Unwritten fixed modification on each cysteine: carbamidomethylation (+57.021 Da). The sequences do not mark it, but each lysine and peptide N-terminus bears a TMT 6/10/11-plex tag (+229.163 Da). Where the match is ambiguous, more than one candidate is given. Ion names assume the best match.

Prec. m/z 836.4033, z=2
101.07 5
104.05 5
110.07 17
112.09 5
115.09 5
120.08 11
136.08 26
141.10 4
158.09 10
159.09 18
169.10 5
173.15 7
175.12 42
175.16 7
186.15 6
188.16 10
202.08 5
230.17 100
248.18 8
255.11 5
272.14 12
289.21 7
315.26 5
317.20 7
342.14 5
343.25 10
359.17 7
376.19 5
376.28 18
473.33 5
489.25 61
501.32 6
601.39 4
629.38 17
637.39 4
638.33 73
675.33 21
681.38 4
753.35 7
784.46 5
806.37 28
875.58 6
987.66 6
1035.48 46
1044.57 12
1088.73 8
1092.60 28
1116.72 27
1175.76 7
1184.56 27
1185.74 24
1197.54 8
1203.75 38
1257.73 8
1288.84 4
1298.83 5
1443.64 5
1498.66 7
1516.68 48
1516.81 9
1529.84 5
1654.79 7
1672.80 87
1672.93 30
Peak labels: immonium M = 104.05, immonium R-NH3 = 112.09, immonium Y = 136.08, y1-NH3 = 158.09, immonium W = 159.09, y1 = 175.12, whole tag = 230.17, y2-NH3 = 272.14, a1 = 289.21, b1 = 317.20, y3-NH3 = 359.17, y3 = 376.19, b3 = 489.25, y5 = 638.33, b4 = 675.33, y6 = 753.35, b5 = 806.37, b8 = 1197.54
Rank 1: SGDWMIDYVSNR
Match probability: 0.99
Not ruled out: none in contention
Elemental formula: C70[13C]4H111N18[15N]O23S; Calculated mass: 1670.7925 Da; Bond coverage: 9 of 11; Protein: Glycogen debranching enzyme (AGL, P35573); Precursor neutral mass: 1670.792 Da; Order not shown by the fragments: G2-D3, S10-N11

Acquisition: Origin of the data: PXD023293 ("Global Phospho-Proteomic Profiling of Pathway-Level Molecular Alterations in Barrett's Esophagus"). organism=Homo sapiens. The sample: material: esophageal biopsy; multiplexed: Barrett's esophagus, paired adjacent normal and non-Barrett's control biopsies. Enzyme used for proteolysis: trypsin. Data were collected on Q Exactive HF-X. These are deconvoluted peaks, so an ion of higher charge, the precursor included, can appear at its 1+ m/z.